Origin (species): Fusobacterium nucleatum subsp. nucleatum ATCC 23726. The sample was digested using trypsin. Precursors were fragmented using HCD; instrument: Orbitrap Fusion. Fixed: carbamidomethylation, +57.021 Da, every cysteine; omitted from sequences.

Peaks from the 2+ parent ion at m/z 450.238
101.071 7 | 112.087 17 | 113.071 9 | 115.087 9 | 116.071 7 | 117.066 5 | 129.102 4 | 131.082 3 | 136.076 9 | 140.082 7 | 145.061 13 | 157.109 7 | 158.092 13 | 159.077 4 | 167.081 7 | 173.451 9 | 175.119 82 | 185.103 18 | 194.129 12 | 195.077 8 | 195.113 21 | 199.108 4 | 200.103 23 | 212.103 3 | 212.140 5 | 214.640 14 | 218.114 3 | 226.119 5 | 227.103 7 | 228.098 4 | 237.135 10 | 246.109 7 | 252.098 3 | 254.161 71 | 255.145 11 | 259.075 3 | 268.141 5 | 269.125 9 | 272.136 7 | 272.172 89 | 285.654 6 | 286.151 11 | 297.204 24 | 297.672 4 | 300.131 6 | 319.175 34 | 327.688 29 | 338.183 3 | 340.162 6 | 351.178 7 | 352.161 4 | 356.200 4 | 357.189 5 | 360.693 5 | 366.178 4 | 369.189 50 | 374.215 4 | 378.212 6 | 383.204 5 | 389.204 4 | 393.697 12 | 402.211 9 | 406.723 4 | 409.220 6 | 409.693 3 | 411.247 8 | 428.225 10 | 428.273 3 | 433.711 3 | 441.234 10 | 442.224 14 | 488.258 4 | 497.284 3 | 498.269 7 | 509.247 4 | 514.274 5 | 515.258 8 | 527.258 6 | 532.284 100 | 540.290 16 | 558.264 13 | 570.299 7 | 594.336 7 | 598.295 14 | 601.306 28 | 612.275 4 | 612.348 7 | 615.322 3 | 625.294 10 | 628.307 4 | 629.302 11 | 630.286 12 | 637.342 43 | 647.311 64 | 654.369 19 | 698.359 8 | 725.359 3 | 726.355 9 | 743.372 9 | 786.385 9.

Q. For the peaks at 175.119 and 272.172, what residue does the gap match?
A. For a gap of 97.053, the match is proline (P), with residue mass 97.053.

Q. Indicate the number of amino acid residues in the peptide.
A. A total of 8 residues.

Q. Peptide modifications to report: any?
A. No, none to report.

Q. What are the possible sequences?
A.
#1 SGTPERPR | 99%

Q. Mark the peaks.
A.
112.09,immonium R-NH3
117.07,a2
145.06,b2
157.11,y1-H2O
158.09,y1-NH3
175.12,y1
218.11,a3
228.10,b3-H2O
246.11,b3
254.16,y2-H2O
255.15,y2-NH3
272.17,y2
319.18,y5-NH3 2+
327.69,y5 2+
378.21,y6 2+
383.20,int(PER)
406.72,y7 2+
411.25,y3-NH3
428.27,y3
441.23,prec-H2O 2+
540.29,y4-NH3
628.31,b6
637.34,y5-NH3
654.37,y5
725.36,b7

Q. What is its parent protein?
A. Large ribosomal subunit protein uL18 (rplR, Q8RIH2), residues 23 to 30.

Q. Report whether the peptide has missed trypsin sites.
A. Zero.

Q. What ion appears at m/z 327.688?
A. mz=327.688; ion=y5 2+; description=the last 5 residues (PERPR), charge 2+

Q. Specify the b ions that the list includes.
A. b2, b3, b6 and b7.